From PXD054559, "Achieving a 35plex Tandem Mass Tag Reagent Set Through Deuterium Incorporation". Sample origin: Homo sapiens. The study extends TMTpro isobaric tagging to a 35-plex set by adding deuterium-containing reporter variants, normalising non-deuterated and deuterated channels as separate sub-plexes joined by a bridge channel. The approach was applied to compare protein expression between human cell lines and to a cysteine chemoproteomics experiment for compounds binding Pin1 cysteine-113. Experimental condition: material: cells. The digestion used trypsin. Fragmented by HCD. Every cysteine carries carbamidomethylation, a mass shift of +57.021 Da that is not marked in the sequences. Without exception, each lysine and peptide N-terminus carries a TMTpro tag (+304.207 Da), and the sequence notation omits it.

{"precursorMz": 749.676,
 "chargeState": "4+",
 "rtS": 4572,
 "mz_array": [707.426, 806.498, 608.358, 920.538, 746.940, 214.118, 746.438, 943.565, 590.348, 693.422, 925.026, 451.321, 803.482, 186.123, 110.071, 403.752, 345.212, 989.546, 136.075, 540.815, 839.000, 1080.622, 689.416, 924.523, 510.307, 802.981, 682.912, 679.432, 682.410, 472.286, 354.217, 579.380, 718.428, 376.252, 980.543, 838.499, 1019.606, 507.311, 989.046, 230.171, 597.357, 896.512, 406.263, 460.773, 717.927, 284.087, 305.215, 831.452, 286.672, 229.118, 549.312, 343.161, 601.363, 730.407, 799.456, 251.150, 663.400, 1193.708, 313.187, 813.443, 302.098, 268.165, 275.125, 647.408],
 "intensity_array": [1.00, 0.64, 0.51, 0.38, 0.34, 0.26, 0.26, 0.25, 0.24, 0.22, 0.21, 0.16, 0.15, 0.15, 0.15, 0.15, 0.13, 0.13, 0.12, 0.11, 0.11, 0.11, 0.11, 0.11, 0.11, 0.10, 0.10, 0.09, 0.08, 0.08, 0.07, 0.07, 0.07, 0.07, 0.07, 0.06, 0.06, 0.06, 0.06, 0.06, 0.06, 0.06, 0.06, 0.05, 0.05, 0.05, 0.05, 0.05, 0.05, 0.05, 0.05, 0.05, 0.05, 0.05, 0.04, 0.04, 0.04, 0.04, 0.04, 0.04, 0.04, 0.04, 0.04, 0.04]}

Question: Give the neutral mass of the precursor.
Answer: 2994.675 Da, where the mass equals 4 times (m/z − 1.00728).

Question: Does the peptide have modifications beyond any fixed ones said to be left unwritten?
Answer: No modifications to list.

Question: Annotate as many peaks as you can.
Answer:
ion	m/z
y1	451.321
y2	579.380
y3	693.422
y5	943.565
y5²⁺	472.286
y6	1080.622
y6²⁺	540.815
y7	1193.708
y7²⁺	597.357
y9²⁺	682.410
y10²⁺	717.927
y11²⁺	746.438
y12²⁺	802.981
y13²⁺	838.499
y15²⁺	924.523
y16²⁺	989.046
b1	406.263
b2	507.311
b3	608.358
b4	707.426
b5	806.498
b6	920.538
b7	1019.606
b3-H2O	590.348
b4-H2O	689.416
a4	679.432
internal VN-CO	186.123
internal VN	214.118
internal VE	229.118
internal LH	251.150
internal HH	275.125
internal EGD-H2O	284.087
internal EGD	302.098
internal VVN	313.187
internal NVE	343.161
imm(H)	110.071
tag ion	305.215
y9²⁺ M+1	682.912
y10²⁺ M+1	718.428
y11²⁺ M+1	746.940
y12²⁺ M+1	803.482
y13²⁺ M+1	839.000
y15²⁺ M+1	925.026
y16²⁺ M+1	989.546

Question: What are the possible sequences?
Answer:
1. TTTVVNVEGDALGAGILHHLNQK | 0.98

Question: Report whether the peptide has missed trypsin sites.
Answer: No, none.

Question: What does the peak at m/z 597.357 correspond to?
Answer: m/z 597.357 represents y7²⁺, namely the last 7 residues (LHHLNQK), charge 2+.